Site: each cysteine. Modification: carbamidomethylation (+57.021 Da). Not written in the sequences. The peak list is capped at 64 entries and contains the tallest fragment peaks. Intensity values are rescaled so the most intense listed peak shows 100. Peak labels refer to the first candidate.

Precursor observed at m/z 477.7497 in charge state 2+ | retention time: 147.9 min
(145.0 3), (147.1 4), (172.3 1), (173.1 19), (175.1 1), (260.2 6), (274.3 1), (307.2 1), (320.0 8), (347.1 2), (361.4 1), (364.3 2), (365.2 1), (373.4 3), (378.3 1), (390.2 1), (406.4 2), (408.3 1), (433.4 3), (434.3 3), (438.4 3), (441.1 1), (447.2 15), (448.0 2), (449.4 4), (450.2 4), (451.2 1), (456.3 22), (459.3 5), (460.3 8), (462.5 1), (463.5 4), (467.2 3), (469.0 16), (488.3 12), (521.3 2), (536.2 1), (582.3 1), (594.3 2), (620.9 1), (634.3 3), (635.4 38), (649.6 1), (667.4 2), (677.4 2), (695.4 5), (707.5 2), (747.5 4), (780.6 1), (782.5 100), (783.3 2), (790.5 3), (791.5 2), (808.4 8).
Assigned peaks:
| m/z | ion |
|---|---|
| 145.0 | a1 |
| 147.1 | y1 |
| 173.1 | b1 |
| 260.2 | y2 |
| 320.0 | b2 |
| 373.4 | y3 |
| 450.2 | b3-17 |
| 451.2 | b3-17 isotope |
| 467.2 | b3 |
| 469.0 | prec-18^2+ |
| 488.3 | y4 |
| 635.4 | y5 |
| 695.4 | b5 |
| 782.5 | y6 |
| 790.5 | b6-18 |
| 791.5 | b6-18 isotope |
| 808.4 | b6 |
Proposed sequence: (+43.01)-EFFDLLK
Estimated probability: 85%
Modified residues: carbamylation on the N-terminus; Molecular formula: C46H67N9O13; Share of listed intensity explained: 68%; Backbone bonds with an ion: 6 of 6; From protein: Carboxypeptidase 1 (ypwA, P50848); Residues: 9-15; Species: Bacillus subtilis; Residues the ladder does not order: none

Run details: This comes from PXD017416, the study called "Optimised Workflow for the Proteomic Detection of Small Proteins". The biological material was derived from Bacillus subtilis subsp. subtilis str. 168. Sample details: strain: 168 trp+; material: cells; extract: Lys-C digest; method: LTQ Orbitrap Elite, CID. Precursor fragmentation: CID. Expect fragment mass errors of up to 0.5 m/z.